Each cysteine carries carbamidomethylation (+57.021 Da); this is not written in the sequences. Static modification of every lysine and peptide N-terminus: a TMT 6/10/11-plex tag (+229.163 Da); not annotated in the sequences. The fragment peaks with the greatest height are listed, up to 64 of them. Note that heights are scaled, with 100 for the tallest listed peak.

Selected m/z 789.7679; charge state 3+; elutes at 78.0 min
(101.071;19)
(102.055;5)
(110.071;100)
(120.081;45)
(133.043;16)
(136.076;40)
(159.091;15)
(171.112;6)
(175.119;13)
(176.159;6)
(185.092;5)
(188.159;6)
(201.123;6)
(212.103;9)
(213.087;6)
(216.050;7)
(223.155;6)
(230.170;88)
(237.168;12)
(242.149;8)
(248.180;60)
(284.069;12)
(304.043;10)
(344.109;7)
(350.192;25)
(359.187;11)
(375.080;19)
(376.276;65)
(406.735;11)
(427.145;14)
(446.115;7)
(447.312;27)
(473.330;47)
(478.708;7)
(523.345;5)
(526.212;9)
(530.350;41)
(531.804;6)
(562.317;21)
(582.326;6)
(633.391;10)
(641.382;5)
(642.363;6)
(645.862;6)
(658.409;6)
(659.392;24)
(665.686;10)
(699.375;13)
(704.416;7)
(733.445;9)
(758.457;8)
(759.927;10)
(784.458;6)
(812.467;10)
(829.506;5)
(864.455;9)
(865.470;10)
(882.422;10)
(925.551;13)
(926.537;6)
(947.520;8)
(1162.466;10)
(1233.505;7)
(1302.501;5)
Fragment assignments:
  562.317 b3 +GFQ
  699.375 b4 +H
  350.192 b4^2
  812.467 b5 +L
  406.735 b5^2
  925.551 b6 +L
  531.804 b7^2 +H
  582.326 b8^2 +T
  759.927 b11^2 +LNQ
  865.470 b13^2 +PN
  242.149 y2-18
  101.071 immonium Q
  110.071 immonium H
  120.081 immonium F
  230.170 whole tag
Peptide call: GFQHLLHTLNQPNHQLQL [0.55]
Observed mass: 2366.282 Da

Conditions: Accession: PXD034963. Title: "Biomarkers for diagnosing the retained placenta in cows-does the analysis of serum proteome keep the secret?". Organism: Bos taurus. Sample conditions: material: serum; time: 12-24 h after calving; mixed groups: retained placenta and physiologic puerperium samples plus pooled internal standard. Digestion enzyme: trypsin. Mass spectrometer: Q Exactive.